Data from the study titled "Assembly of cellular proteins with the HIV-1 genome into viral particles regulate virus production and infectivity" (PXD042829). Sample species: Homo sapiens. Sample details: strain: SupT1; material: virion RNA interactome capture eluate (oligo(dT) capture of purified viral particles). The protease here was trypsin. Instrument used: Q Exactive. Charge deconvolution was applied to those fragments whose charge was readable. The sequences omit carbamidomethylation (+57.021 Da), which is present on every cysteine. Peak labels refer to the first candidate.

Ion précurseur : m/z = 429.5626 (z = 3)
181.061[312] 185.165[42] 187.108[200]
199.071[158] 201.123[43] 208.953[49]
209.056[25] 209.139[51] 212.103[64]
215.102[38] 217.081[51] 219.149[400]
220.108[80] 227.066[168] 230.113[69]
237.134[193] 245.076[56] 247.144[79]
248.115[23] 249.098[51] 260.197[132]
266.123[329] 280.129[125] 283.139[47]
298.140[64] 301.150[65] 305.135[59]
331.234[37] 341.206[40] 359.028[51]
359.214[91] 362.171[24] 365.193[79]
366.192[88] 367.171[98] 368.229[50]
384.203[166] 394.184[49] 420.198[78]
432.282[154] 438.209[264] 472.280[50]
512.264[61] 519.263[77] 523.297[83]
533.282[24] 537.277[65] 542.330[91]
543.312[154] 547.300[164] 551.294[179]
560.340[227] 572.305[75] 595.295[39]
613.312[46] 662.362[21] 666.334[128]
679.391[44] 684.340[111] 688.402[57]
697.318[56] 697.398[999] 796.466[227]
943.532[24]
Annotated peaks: y2 = 260.20 | y3 = 331.23 | y4 = 432.28 | y5 = 560.34 | y6 = 697.40 | y7 = 796.47 | y8 = 943.53 | b2 = 245.08 | y5-H2O = 542.33 | y5-NH3 = 543.31 | y6-H2O = 679.39 | b2-H2O = 227.07 | a2 = 217.08 | internal-QTA-H2O = 283.14 | internal-QTA = 301.15 | internal-DVF = 362.17 | internal-VHQ = 365.19 | internal-HQT = 367.17 | internal-FVH = 384.20 | internal-HQTA = 438.21 | internal-FVHQ = 512.26
Suggested sequence: EDVFVHQTAIK (99%)
Formula: C58H91N15O18; Theoretical neutral mass: 1285.6667 Da; Error: -0.5 ppm; Intensity explained: 44%; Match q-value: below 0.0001